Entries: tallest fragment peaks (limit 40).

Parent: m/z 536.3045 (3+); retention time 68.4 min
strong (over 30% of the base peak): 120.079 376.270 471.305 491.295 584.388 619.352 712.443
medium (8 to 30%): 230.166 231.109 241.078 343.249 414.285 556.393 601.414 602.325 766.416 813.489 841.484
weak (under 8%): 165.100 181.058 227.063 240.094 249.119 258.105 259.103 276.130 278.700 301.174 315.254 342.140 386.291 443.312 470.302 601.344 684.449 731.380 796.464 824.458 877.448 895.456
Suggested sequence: [TMT6plex]-LAGIQEFQDK[TMT6plex]
Est. probability: 0.99
Chemical formula: C67[13C]8H121N15[15N]2O21
Explained intensity: 92%
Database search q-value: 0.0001
Protein: Synaptojanin-1 (Synj1, Q8CHC4)
Observed mass: 1605.892 Da
Peak annotations:
- 376.270: y1
- 491.295: y2
- 619.352: y3
- 766.416: y4
- 895.456: y5
- 343.249: b1
- 414.285: b2
- 471.305: b3
- 584.388: b4
- 712.443: b5
- 841.484: b6
- 601.344: y3-H2O
- 602.325: y3-NH3
- 301.174: y3-H2O 2+
- 877.448: y5-H2O
- 824.458: b6-NH3
- 315.254: a1
- 386.291: a2
- 443.312: a3
- 556.393: a4
- 684.449: a5
- 813.489: a6
- 240.094: int(QE-H2O)
- 258.105: int(QE)
- 276.130: int(FQ)
- 120.079: immonium F
- 230.166: whole tag

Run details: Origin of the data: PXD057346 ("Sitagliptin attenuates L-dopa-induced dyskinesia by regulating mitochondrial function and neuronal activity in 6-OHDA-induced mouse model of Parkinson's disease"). Material from Mus musculus was analysed. The sample: run type: fraction series; material: striatum; mixed conditions: vehicle + L-dopa and sitagliptin + L-dopa; fraction: fraction 01. Proteolysis was carried out with trypsin. The fragmentation method was HCD, and the measurements were made on Orbitrap Exploris 240.